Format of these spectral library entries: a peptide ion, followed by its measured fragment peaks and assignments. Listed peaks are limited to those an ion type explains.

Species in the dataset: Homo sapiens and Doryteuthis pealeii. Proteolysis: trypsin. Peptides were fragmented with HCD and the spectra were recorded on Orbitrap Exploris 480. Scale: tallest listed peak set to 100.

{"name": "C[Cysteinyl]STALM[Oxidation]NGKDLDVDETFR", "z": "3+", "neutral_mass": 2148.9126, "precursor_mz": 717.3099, "mz_values": [171.076,173.091,175.118,185.128,189.087,195.025,292.042,310.051,322.186,411.098,423.234,482.136,552.276,643.303,647.814,667.302,704.836,746.352,766.370,778.352,802.895,834.895,838.418,870.414,881.397,888.940,920.938,932.455,964.449,994.480,1109.507,1237.601,1294.622,1391.649,1408.667], "intensity_values": [19,21,55,16,17,29,20,14,12,23,32,12,71,15,20,100,29,30,85,56,42,57,27,52,97,37,50,19,25,61,98,16,29,12,38], "ion": ["internal ST-18","internal TA","y1","internal AL","internal ST","a1","b2-18","b2","y2","b3","y3","b4","y4","y17^3+","y11^2+","y5","y12^2+","y13-64^2+","y6","y13^2+","y14-64^2+","y14^2+","y15-64^2+","y15^2+","y7","y16-64^2+","y16^2+","y17-64^2+","y17^2+","y8","y9","y10","y11","y12-17","y12"]}
P(correct): 90%

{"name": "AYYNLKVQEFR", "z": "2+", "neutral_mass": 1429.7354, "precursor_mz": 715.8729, "mz_values": [158.092,175.118,200.138,207.112,228.133,235.107,242.185,250.117,278.112,299.137,305.159,322.186,327.132,356.228,357.175,391.195,398.169,403.727,441.174,451.228,460.270,484.216,508.778,512.211,517.290,561.276,562.259,579.286,590.310,597.300,598.822,608.267,625.295,678.353,707.361,789.422,806.448,834.443,852.457,902.506,919.531,1016.547,1033.573,1179.610,1196.636], "intensity_values": [4,23,10,95,7,56,6,8,40,9,4,48,5,2,2,7,15,7,9,10,6,3,4,14,12,3,5,40,5,5,27,3,10,86,6,6,100,2,5,3,49,23,63,15,46], "ion": ["y1-17","y1","internal NL-28","a2","internal NL","b2","internal LK","internal YN-28","internal YN","internal YY-28","y2-17","y2","internal YY","internal NLK","internal VQE","internal YNL","b3","y6^2+","internal YYN","y3","y7^2+","a4","y8-17^2+","b4","y8^2+","y4-18","y4-17","y4","y9-17^2+","a5","y9^2+","b5-17","b5","y5","p-17^2+","y6-17","y6","b7-18","b7","y7-17","y7","y8-17","y8","y9-17","y9"]}
P(correct): 99%

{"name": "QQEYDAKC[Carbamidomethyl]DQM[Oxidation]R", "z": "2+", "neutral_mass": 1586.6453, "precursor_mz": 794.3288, "mz_values": [175.118,239.113,240.097,257.124,258.155,368.155,369.139,386.166,386.213,390.128,408.139,430.705,450.212,462.703,488.218,501.240,520.217,531.219,532.202,565.238,569.749,601.749,634.271,646.245,647.231,661.270,666.269,717.279,721.788,725.268,762.329,785.322,785.817,789.365,845.376,853.362,860.401,924.400,975.428,1039.426,1120.433,1121.421,1138.491,1202.489,1267.534,1331.531], "intensity_values": [18,25,60,25,5,19,43,13,28,6,9,10,23,13,5,11,5,7,6,8,10,9,8,20,13,41,9,4,6,32,23,58,100,30,5,20,47,30,40,25,9,12,36,22,41,24], "ion": ["y1","b2-18","b2-17","b2","y2-64","b3-18","b3-17","b3","y3-64","internal EYD-18","internal EYD","y7-64^2+","y3","y7^2+","y8-64^2+","y4-64","y8^2+","b4-18","b4-17","y4","y9-64^2+","y9^2+","y10-64^2+","b5-18","b5-17","y5-64","y10^2+","b6-18","y11-17^2+","y5","p-64^2+","p-18^2+","p-17^2+","y6-64","b7-18","y6","y7-64","y7","y8-64","y8","b9-18","b9-17","y9-64","y9","y10-64","y10"]}
P(correct): 99%

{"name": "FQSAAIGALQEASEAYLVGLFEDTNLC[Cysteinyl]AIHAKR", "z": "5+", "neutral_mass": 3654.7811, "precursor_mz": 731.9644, "mz_values": [258.108,259.107,270.108,270.180,276.133,277.117,277.153,288.118,303.213,318.180,329.145,343.197,348.192,358.171,374.250,392.144,416.191,487.228,505.239,511.308,546.254,600.311,618.324,623.313,624.391,675.346,680.825,695.429,729.359,736.341,736.839,745.346,746.386,810.373,818.880,859.467,875.424,875.922,895.422,903.932,917.441,953.466,1010.008,1030.527,1091.541,1127.560,1144.568,1245.616,1360.641,1489.685,1636.752], "intensity_values": [21,12,18,18,46,17,9,33,18,10,10,9,10,8,31,12,8,9,26,59,9,11,30,22,17,23,31,26,11,8,9,37,49,8,67,14,16,19,13,100,49,45,18,23,10,10,21,21,22,17,12], "ion": ["internal QE","b2-17","internal EAS-18","internal LVG","b2","internal FE","internal YL","internal EAS","y2","internal GLF","internal QEA","internal SAAI","internal AYL","internal QSAA","y3","internal FED","b4-18","b5-18","b5","y4","y13^3+","b6-18","b6","y10^2+","y5","b7","y11^2+","y6","b8-17","y12-18^2+","y12-17^2+","y12^2+","b8","y13-17^2+","y13^2+","b9","y14^2+","y14^2+ 13C","y15-17^2+","y15^2+","y7","y16^2+","y17^2+","y8","y18^2+","y31^3+","y9","y10","y11","y12","y13"]}
P(correct): 90%